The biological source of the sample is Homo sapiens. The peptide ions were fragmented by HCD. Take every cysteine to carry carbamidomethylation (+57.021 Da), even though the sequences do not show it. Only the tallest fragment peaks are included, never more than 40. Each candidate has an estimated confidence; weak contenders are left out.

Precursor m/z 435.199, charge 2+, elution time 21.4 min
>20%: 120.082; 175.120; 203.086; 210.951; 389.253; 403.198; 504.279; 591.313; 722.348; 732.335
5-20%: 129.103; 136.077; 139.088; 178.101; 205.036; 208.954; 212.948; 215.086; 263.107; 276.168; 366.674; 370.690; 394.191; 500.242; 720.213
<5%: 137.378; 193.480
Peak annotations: y(1) (175.120); y(2) (276.168); y(3) (389.253); y(4) (504.279); y(5) (591.313); y(6) (722.348); b(2)-CH4SO (215.086); p-CH4SO²⁺ (403.198)
Candidates:
1. M[Oxidation]MSDLTR - 0.98
Share of listed intensity explained: 52%
Backbone bonds with an ion: 6 of 6
Order taken from the database: none